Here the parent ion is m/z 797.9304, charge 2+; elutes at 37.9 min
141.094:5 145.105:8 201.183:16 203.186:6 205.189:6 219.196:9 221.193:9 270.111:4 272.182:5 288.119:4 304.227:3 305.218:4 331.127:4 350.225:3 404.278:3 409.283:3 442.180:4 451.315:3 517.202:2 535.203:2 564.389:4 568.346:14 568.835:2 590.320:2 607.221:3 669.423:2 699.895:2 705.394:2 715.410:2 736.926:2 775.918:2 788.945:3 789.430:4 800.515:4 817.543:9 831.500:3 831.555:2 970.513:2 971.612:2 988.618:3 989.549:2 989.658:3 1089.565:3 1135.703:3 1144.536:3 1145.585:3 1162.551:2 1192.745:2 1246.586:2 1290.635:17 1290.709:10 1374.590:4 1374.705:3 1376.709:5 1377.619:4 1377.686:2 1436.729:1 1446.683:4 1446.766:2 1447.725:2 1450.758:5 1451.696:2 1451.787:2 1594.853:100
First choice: [+42.0106]-STGGDFGNPLRK[+304.2054] (very likely)
Mods: acetylation on the N-terminus and an iTRAQ 8-plex tag on K12; Molecular formula: C62[13C]7H111N20[15N]O22; Theoretical neutral mass: 1593.8418 Da; Share of listed intensity explained: 39%; Cleavages seen: 4 of 11; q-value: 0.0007; Protein match: Ras-related protein Rab-6A (RAB6A, P20340); Position in protein: 2-13; Protein's organism: Homo sapiens; Observed mass: 1593.846 Da; Order not shown by the fragments: S1-G3, G4-D5, G7-R11
Annotated peaks: 270.111 -> b3-18, 288.119 -> b3, 451.315 -> y1, 568.346 -> y7^2, 988.618 -> y6, 1144.536 -> b11, 1290.709 -> y9-17, 1594.853 -> precursor

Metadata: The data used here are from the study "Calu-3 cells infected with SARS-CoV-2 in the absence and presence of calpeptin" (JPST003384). Species sampled: Homo sapiens. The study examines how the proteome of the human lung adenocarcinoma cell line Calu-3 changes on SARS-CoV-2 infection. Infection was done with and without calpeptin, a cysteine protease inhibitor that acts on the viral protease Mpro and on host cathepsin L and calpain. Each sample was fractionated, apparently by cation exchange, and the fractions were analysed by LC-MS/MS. Sample details: strain: Calu-3; material: cells. Proteins were proteolysed with trypsin. The data come from TripleTOF 5600.